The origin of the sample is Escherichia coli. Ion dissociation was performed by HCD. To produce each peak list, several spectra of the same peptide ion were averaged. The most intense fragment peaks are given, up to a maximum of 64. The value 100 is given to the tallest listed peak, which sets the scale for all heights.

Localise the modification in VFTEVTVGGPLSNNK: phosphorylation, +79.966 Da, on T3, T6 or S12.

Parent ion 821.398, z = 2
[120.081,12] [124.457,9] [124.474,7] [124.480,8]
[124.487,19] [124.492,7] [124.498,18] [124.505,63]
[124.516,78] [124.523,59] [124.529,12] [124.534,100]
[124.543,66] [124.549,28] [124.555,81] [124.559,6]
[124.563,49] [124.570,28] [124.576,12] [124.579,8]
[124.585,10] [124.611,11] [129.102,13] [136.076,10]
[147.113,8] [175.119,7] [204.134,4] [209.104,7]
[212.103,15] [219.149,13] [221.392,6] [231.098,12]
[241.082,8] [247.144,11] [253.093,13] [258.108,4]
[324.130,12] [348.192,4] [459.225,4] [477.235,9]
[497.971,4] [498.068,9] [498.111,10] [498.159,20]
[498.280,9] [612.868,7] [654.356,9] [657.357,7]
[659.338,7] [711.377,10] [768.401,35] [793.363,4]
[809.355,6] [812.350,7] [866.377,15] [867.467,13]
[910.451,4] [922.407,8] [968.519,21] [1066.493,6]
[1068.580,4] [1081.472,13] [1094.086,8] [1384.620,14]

S12, not T6, is consistent with y7 at 809.355 and y8 at 866.377. It is S12, and not T3, that fits b4 at 477.235, y7 at 809.355 and y8 at 866.377. The modification sits at S12, so the peptide is VFTEVTVGGPLS(+79.97)NNK.

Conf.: firm
Annotated peaks:
120.08 immonium F
129.10 y1-18
147.11 y1
219.15 a2
247.14 b2
348.19 b3
459.23 b4-18
477.24 b4
654.36 y6-98
659.34 b6-18
711.38 y7-98
768.40 y8-98
809.36 y7
866.38 y8
867.47 y9-98
968.52 y10-98
1066.49 y10